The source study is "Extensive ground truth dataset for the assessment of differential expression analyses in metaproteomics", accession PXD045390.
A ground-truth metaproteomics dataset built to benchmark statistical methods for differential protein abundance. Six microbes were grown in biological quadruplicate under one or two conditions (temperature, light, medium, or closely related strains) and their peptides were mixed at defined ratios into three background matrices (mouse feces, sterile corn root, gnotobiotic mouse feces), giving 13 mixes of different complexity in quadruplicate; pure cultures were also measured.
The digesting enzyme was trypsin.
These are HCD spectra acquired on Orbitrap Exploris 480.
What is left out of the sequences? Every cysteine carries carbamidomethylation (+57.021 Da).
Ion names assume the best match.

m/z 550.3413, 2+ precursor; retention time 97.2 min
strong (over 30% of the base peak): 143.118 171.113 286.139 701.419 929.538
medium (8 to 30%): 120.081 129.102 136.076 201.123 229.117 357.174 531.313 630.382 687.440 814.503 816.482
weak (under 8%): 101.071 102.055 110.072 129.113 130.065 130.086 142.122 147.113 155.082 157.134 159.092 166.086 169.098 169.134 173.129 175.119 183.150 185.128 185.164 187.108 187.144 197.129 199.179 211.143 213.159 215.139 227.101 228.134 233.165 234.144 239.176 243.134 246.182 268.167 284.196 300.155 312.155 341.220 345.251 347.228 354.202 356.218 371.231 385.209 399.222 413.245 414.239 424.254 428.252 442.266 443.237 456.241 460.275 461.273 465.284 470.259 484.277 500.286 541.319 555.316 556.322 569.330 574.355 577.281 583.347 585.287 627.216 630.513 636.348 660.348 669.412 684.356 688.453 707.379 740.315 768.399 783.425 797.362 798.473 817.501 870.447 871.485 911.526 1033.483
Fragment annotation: 147.113 (y1); 234.144 (y2); 347.228 (y3); 461.273 (y4); 574.355 (y5); 687.440 (y6); 816.482 (y7); 465.284 (y8^2); 171.113 (b2); 284.196 (b3); 413.245 (b4); 129.102 (y1-18); 130.086 (y1-17); 798.473 (y7-18); 143.118 (a2); 341.220 (int. LIN); 356.218 (int. LEL); 428.252 (int. INIS); 470.259 (int. ELIN); 102.055 (immonium E)
Best match: AVLELINISK
Certainty: 99%
Mods: none
Precursor error: +2.9 ppm
Bonds covered: 8 of 9